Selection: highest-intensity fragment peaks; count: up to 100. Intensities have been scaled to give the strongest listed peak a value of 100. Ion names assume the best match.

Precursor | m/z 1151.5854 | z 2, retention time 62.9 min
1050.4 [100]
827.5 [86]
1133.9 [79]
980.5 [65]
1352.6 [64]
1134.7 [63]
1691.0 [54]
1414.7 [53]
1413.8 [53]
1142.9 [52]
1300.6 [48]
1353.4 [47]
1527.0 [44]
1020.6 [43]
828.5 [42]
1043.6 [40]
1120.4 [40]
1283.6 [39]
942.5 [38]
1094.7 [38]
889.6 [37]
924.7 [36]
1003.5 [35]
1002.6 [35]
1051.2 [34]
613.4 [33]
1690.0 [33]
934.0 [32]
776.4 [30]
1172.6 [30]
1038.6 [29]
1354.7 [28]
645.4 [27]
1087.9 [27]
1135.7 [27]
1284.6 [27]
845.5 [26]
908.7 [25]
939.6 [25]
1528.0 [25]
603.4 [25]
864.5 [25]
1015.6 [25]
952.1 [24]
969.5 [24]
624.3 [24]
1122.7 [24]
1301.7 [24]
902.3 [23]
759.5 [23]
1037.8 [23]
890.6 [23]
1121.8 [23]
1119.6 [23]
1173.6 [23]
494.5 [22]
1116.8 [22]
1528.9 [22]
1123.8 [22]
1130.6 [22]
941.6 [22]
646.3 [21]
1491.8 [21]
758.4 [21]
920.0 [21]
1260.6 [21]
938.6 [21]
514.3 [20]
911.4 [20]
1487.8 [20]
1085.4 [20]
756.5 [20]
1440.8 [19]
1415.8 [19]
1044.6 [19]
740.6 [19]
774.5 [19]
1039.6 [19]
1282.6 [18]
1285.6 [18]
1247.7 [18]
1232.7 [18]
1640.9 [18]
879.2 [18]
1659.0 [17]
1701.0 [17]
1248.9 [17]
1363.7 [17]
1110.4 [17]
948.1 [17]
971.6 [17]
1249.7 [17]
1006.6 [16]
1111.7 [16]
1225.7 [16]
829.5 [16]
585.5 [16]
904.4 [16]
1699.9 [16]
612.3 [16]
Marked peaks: 603.4 -> y(6); 740.6 -> y(7) +H; 827.5 -> y(8) +S; 942.5 -> y(9) +D; 1043.6 -> y(10) +T; 1172.6 -> y(11) +E; 1300.6 -> y(12) +Q; 1413.8 -> y(13) +L; 1527.0 -> y(14) +L; 1690.0 -> y(15) +Y; 845.5 -> y(15)++; 1037.8 -> y(19)++; 514.3 -> b(5); 613.4 -> b(6) +V; 776.4 -> b(7) +Y; 889.6 -> b(8) +L; 1002.6 -> b(9) +L; 1699.9 -> b(15); 758.4 -> b(7)-H2O; 1142.9 -> prec-H2O++; 828.5 -> y(8) iso1; 890.6 -> b(8) iso1; 1044.6 -> y(10) iso1; 1173.6 -> y(11) iso1; 1301.7 -> y(12) iso1; 1414.7 -> y(13) iso1; 1528.0 -> y(14) iso1; 1701.0 -> b(15) iso1
Peptide: DLDLGVYLLQETDSHGKVDGK
Certainty: 99%
Mods: none; Calculated monoisotopic mass: 2301.1489 Da; Mass error: +3.2 ppm; Bonds covered: 12 of 20; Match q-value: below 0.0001; Protein: Uncharacterized protein (L860_00850, A0A9X5LUT5); Protein positions: 134-154; Neutral mass: 2301.156 Da; Order not fixed by the main ion series: D1-L2, D3-G5, G16-K21

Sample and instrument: Taxon: Cutibacterium granulosum DSM 20700. Cleavage enzyme: trypsin. Fragmentation by CID; spectra measured on Orbitrap Fusion Lumos. MS2 resolution: low (0.5 m/z tolerance).